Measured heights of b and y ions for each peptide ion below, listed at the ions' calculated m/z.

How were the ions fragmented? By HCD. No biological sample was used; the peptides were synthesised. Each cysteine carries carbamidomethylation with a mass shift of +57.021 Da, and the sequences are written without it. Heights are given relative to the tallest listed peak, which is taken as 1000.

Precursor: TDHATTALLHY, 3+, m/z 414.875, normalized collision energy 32
#1 <p m="182.08" h="90"/> (y1)
#2 <p m="217.08" h="10"/> (b2)
#3 <p m="273.16" h="20"/> (y4++)
#4 <p m="319.14" h="1000"/> (y2)
#5 <p m="354.14" h="310"/> (b3)
#6 <p m="425.18" h="250"/> (b4)
#7 <p m="432.22" h="360"/> (y3)
#8 <p m="526.23" h="130"/> (b5)
#9 <p m="545.31" h="200"/> (y4)
#10 <p m="616.35" h="140"/> (y5)
#11 <p m="627.27" h="80"/> (b6)
#12 <p m="698.31" h="40"/> (b7)
#13 <p m="717.39" h="30"/> (y6)

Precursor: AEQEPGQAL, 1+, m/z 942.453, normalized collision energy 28
#1 <p m="201.09" h="10"/> (b2)
#2 <p m="329.15" h="50"/> (b3)
#3 <p m="331.20" h="20"/> (y3)
#4 <p m="388.22" h="10"/> (y4)
#5 <p m="458.19" h="80"/> (b4)
#6 <p m="485.27" h="1000"/> (y5)
#7 <p m="612.26" h="20"/> (b6)
#8 <p m="614.31" h="30"/> (y6)
#9 <p m="740.32" h="110"/> (b7)
#10 <p m="742.37" h="20"/> (y7)
#11 <p m="811.36" h="120"/> (b8)

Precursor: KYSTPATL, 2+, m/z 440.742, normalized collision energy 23
#1 <p m="132.10" h="710"/> (y1)
#2 <p m="233.15" h="710"/> (y2)
#3 <p m="289.15" h="70"/> (b5++)
#4 <p m="292.17" h="40"/> (b2)
#5 <p m="304.19" h="10"/> (y3)
#6 <p m="324.67" h="60"/> (b6++)
#7 <p m="375.20" h="250"/> (b7++)
#8 <p m="379.20" h="40"/> (b3)
#9 <p m="401.24" h="180"/> (y4)
#10 <p m="480.25" h="180"/> (b4)
#11 <p m="502.29" h="30"/> (y5)
#12 <p m="577.30" h="30"/> (b5)
#13 <p m="648.34" h="1000"/> (b6)
#14 <p m="749.38" h="960"/> (b7)